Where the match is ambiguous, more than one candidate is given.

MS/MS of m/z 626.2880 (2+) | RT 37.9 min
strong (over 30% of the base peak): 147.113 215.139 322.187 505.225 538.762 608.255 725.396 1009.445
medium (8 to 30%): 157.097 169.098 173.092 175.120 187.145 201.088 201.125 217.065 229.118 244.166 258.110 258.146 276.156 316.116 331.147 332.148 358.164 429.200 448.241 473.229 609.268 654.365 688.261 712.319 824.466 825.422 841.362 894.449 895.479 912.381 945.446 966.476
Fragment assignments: 175.120 -> y1, 215.139 -> a2, 322.187 -> y2, 473.229 -> y8-CH4SO++, 505.225 -> y8++, 688.261 -> int PAEQM(+15.99)D, 712.319 -> y5, 841.362 -> y6, 912.381 -> y7, 945.446 -> y8-CH4SO, 1009.445 -> y8
Call: EIPAEQM(+15.99)DFR - confident, 99%
Mods: oxidation on M7 | Molecular formula: C53H82N14O19S | Theoretical neutral mass: 1250.5601 Da | Backbone bonds with an ion: 6 of 9 | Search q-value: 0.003 | Source protein: Myosin light chain kinase, smooth muscle (MYLK, A0AAA9SPU5) | Residues: 963-972 | Stretches of unproven order: E1-I2, Q6-D8
Further peaks fit a co-eluting peptide: LDEAVAEAHLGK (2+, m/z 626.83): 147.113 -> y1, 229.118 -> b2, 358.164 -> b3, 429.200 -> b4, 725.396 -> y7, 824.466 -> y8

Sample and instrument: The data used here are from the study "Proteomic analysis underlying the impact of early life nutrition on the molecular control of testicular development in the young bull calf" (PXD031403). Sample: Bos taurus. Conditions of this sample: material: testes parenchyma. Enzyme: trypsin. The peptide ions were fragmented by HCD; the mass spectrometer was Q Exactive.